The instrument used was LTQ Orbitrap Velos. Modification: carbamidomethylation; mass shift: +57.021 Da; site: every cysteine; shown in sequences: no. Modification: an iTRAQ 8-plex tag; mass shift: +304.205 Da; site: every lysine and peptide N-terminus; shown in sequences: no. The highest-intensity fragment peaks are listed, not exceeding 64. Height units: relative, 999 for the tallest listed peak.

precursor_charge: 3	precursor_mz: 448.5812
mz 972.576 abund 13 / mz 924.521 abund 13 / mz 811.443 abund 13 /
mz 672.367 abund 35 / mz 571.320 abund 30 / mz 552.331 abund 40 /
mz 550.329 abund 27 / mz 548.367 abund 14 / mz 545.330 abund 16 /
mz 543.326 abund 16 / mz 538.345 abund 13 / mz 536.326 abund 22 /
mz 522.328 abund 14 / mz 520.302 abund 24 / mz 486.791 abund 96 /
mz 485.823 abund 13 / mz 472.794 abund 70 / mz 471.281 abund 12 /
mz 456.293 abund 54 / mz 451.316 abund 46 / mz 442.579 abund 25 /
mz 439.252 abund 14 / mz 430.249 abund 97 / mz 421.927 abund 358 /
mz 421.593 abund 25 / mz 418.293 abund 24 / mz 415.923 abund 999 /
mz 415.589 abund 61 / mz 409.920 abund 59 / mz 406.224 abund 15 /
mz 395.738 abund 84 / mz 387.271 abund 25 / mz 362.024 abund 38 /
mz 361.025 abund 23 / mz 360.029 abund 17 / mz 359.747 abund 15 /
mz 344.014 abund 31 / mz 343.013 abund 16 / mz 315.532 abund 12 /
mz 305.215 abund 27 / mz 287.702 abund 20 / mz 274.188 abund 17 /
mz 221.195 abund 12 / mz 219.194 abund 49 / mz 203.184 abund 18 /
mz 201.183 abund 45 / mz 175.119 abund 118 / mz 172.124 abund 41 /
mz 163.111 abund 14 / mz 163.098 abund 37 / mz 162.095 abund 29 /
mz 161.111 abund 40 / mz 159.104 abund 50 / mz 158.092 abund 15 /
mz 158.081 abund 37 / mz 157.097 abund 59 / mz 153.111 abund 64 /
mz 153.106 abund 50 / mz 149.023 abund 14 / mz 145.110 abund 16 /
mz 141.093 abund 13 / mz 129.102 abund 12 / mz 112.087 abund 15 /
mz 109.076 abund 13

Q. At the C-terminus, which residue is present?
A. Arginine, R.

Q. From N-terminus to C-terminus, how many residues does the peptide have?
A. Length: 8 residues.

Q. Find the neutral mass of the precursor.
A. 1342.722 Da, calculated as (m/z − 1.00728) × 3.

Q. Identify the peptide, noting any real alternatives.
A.
#1 LRTDS[Phospho]IVR (99%)

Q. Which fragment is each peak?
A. {"y1": 175.119, "y2": 274.188, "y3": 387.271, "b1": 418.293, "b2^2": 287.702, "b4^2": 395.738, "y1-NH3": 158.092, "y4-H3PO4": 456.293, "y5-H3PO4": 571.320, "y6-H3PO4": 672.367, "b5-H3PO4^2": 430.249, "b6-H3PO4": 972.576, "b6-H3PO4^2": 486.791, "b7-H3PO4^2": 536.326, "prec-H3PO4^3": 415.923, "prec-H2O^3": 442.579, "R-NH3 immonium": 112.087, "whole tag": 305.215}

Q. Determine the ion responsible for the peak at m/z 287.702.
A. It is b2^2 at m/z 287.702: the first 2 residues (LR), charge 2+.